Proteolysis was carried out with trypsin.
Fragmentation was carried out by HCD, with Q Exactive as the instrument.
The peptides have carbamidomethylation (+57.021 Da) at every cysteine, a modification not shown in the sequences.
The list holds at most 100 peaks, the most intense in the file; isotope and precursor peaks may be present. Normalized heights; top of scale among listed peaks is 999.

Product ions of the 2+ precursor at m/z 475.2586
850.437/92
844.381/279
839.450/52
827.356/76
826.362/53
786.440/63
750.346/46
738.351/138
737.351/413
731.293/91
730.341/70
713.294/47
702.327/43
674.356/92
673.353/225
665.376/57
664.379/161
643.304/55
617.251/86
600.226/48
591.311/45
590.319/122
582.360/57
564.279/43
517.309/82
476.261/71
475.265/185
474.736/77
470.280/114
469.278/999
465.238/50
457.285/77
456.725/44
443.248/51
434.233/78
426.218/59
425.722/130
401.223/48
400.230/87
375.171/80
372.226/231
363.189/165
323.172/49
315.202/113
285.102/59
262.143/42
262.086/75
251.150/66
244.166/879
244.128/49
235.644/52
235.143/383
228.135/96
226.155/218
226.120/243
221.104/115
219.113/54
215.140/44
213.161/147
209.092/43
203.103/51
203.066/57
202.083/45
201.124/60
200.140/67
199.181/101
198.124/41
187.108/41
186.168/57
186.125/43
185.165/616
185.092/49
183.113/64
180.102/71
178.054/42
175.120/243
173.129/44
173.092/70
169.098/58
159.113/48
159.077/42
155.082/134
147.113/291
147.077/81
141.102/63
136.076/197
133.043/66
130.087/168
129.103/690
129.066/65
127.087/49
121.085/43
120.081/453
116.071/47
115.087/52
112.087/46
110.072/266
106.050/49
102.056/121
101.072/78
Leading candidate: VIM(ox)NITDK
P(correct): 99%
Runners-up: none
Modifications: oxidation on M3; Bonds covered: 6 of 7; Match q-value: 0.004; Neutral mass: 948.503 Da; Stretches of unproven order: N4-I5
Peak identities: 129.103 (y1-H2O) | 130.087 (y1-NH3) | 147.113 (y1) | 185.165 (a2) | 186.168 (a2 isotope) | 213.161 (b2) | 244.128 (y2-H2O) | 262.143 (y2) | 363.189 (y3) | 425.722 (y7++) | 590.319 (y5) | 673.353 (y6-CH4SO) | 674.356 (y6-CH4SO isotope) | 737.351 (y6) | 738.351 (y6 isotope) | 786.440 (y7-CH4SO) | 850.437 (y7)